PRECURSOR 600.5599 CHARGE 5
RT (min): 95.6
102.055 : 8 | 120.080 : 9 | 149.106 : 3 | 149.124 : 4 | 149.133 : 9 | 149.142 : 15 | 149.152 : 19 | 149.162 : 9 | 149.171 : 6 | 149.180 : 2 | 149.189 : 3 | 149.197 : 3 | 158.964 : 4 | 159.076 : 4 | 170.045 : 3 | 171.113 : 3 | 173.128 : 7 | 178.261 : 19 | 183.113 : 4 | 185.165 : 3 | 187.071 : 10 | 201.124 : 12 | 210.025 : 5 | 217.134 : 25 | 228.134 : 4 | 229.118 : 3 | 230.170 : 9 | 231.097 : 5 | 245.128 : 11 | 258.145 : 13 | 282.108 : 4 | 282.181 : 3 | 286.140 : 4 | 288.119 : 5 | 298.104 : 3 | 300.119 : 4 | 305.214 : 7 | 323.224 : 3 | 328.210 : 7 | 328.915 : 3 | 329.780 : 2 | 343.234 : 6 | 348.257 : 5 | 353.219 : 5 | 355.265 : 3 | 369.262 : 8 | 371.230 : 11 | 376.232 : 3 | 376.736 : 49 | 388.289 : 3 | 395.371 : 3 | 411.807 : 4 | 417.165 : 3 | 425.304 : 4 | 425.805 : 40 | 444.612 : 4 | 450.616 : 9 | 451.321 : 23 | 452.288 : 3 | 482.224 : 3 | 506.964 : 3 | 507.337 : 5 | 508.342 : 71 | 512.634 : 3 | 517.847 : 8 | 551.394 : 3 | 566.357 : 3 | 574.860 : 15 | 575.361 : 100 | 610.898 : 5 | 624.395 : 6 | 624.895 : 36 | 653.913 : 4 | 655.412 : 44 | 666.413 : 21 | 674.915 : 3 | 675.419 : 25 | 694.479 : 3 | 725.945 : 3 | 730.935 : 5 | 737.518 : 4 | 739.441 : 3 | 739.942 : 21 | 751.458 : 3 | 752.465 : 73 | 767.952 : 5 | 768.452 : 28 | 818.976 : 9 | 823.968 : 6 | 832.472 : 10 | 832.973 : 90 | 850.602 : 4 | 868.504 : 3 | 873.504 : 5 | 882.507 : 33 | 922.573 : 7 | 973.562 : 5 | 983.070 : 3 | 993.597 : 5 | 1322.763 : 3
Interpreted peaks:
m/z 451.321: y1 +K(tmtpro)
m/z 508.342: y2 +G
m/z 655.412: y3 +F
m/z 328.210: y3++
m/z 752.465: y4 +P
m/z 376.736: y4++
m/z 922.573: y6 +GL
m/z 737.518: b1 +(tmtpro)-K(tmtpro)
m/z 369.262: b1++
m/z 850.602: b2 +L
m/z 425.805: b2++
m/z 517.847: b4++ +PS
m/z 575.361: b5++ +D
m/z 624.895: b6++ +V
m/z 675.419: b7++ +T
m/z 739.942: b8++ +E
m/z 768.452: b9++ +G
m/z 832.973: b10++ +E
m/z 882.507: b11++ +V
m/z 566.357: b5-H2O++
m/z 666.413: b7-H2O++
m/z 730.935: b8-H2O++
m/z 823.968: b10-H2O++
m/z 873.504: b11-H2O++
m/z 973.562: b13-H2O++
m/z 159.076: int(EG-CO)
m/z 171.113: int(LG)
m/z 173.128: int(VT-CO)
m/z 183.113: int(VT-H2O)
m/z 187.071: int(EG)
m/z 201.124: int(VT)
m/z 217.134: int(PF-CO)
m/z 229.118: int(EV)
m/z 231.097: int(TE)
m/z 245.128: int(PF)
m/z 258.145: int(SLG)
m/z 282.108: int(PSD-H2O)
m/z 286.140: int(GEV)
m/z 288.119: int(TEG)
m/z 300.119: int(PSD)
m/z 371.230: int(ISLG)
m/z 417.165: int(TEGE)
m/z 102.055: immonium E
m/z 120.080: immonium F
m/z 305.214: tag ion
Call: (tmtpro)-K(tmtpro)LPSDVTEGEVISLGLPFGK(tmtpro)
Reliability: confident
Chemical formula: C119[13C]21H231N25[15N]6O39
Precursor mass error: +2.0 ppm
Matched intensity: 75%
Bonds covered: 15 of 19
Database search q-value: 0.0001
From protein: Polypyrimidine tract-binding protein 1 (Ptbp1, P17225)
Protein positions: 64-83
Protein's organism: Mus musculus
Observed mass: 2997.763 Da
Stretches of unproven order: P3-S4, I12-L14, G15-L16

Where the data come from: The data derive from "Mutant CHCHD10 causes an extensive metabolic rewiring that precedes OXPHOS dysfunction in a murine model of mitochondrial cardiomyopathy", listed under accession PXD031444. The sample material stems from Mus musculus. The sample: material: heart. Digestion of the proteins employed trypsin. How were the spectra acquired? On Orbitrap Fusion Lumos, using HCD.